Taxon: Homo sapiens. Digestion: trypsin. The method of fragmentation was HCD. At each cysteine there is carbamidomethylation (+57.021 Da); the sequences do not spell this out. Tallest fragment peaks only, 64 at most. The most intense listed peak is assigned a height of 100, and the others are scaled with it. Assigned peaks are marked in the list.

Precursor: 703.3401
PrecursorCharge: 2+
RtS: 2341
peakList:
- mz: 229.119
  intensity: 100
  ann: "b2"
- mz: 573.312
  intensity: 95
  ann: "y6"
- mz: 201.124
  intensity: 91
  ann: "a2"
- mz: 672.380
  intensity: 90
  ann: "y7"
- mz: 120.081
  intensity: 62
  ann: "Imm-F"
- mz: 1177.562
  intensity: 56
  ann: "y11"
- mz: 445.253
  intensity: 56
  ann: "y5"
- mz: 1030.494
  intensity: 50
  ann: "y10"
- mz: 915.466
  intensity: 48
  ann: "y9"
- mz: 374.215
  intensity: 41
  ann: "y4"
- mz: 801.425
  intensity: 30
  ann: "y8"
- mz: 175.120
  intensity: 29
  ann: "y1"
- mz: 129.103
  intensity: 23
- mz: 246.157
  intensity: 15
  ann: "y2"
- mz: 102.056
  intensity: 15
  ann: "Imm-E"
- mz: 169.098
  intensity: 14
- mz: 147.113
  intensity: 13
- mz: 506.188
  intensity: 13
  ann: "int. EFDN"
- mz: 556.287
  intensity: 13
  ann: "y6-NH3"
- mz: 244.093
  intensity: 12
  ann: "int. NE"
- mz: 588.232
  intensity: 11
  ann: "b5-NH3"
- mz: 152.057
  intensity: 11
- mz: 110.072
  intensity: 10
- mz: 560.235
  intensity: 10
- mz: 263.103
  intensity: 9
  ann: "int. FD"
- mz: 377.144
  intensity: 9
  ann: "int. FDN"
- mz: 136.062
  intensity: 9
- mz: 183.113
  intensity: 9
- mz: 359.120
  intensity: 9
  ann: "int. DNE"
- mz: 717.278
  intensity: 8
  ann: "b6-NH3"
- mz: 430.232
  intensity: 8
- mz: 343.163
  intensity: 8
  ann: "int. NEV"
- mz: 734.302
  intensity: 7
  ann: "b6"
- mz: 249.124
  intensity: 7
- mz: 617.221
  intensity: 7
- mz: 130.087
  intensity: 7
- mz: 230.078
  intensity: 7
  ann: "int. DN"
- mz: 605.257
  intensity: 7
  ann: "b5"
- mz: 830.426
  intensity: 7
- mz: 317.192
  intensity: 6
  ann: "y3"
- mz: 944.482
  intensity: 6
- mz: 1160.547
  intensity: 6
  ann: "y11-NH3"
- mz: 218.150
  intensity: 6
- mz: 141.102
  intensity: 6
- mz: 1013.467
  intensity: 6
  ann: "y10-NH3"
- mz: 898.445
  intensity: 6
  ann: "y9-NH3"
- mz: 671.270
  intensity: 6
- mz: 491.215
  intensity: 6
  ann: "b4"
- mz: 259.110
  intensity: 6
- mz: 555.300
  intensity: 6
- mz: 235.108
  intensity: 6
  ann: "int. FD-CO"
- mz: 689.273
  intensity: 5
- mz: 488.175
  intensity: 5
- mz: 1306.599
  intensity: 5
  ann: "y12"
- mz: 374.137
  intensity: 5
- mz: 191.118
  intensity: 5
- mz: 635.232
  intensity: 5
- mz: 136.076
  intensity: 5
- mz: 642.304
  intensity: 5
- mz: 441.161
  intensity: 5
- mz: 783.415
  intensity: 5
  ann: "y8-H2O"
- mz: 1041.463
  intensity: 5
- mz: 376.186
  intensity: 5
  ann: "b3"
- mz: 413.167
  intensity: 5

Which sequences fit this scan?
#1 VEFDNEVQAGAAR, probability 0.99

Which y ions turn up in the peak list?
y1, y2, y3, y4, y5, y6, y7, y8, y9, y10, y11 and y12.

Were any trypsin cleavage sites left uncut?
None present.

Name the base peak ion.
It is b2 at m/z 229.119: the first 2 residues (VE), charge 1+.

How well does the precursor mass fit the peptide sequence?
The theoretical m/z is 703.3390, which gives an error of +1.6 ppm.